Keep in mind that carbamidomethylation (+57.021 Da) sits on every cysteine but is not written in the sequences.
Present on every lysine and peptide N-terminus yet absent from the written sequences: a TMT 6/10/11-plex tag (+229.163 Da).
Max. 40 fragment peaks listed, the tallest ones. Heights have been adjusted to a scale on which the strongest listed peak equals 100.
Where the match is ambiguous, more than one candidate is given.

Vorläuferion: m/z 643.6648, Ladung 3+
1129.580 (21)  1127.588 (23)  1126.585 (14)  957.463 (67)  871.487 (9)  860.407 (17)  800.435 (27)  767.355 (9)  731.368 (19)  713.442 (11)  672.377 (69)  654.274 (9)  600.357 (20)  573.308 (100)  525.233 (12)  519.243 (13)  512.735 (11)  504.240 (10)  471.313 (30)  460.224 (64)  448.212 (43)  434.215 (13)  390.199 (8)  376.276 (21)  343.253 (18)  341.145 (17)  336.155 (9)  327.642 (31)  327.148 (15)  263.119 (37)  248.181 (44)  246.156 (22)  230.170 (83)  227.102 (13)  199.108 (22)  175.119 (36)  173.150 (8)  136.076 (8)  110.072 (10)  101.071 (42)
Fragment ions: 175.119 [y1], 246.156 [y2], 504.240 [y4], 731.368 [y6], 860.407 [y7], 957.463 [y8], 460.224 [b2], 573.308 [b3], 672.377 [b4], 800.435 [b5], 199.108 [int(TP)], 227.102 [int(PE)], 341.145 [int(PEN)], 101.071 [Imm-Q], 230.170 [cleaved tag]
Peptide call: DDLVQATPENIEEAR, very strong, 99%
PTMs: only the fixed ones
Formula: C78[13C]4H134N21[15N]O31
Share of listed intensity explained: 58%
Precursor neutral mass: 1927.973 Da

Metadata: Organism of origin: Canis lupus familiaris. The sample: material: blood plasma. Proteins were cut into peptides with trypsin. Data acquired on Q Exactive Plus.